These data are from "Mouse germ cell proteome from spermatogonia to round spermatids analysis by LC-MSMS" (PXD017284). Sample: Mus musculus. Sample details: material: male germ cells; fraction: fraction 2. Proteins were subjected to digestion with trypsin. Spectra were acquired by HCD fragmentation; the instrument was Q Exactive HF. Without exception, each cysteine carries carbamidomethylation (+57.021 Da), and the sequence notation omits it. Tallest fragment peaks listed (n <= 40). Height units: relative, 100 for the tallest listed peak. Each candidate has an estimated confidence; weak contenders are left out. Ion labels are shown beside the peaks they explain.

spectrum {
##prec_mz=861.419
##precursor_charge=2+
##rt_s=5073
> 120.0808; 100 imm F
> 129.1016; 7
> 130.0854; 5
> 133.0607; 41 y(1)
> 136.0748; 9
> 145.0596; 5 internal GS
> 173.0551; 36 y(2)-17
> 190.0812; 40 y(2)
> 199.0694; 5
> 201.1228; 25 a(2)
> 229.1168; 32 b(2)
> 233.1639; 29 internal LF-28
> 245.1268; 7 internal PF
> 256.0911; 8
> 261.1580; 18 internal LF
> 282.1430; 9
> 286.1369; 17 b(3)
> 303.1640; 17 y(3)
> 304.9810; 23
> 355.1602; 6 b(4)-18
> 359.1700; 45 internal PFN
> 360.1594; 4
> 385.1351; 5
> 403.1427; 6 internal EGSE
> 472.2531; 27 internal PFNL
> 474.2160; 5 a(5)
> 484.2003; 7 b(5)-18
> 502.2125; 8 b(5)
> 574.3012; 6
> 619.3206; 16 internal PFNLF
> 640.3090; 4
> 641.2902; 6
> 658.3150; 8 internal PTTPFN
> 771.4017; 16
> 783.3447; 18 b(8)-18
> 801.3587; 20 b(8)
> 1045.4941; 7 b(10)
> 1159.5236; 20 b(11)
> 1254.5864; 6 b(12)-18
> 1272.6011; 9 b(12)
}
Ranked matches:
- VEGSEPTTPFNLFIGN (99%)
Modified residues: none
Formula: C78H116N18O26
Calculated monoisotopic mass: 1720.8308 Da
Share of listed intensity explained: 84%
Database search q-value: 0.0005
Taxon: Mus musculus
Neutral mass: 1720.823 Da
Termini: one end was not made by the enzyme
Residues whose order the peaks leave open: V1-E2, S4-E5, P6-T8, P9-F10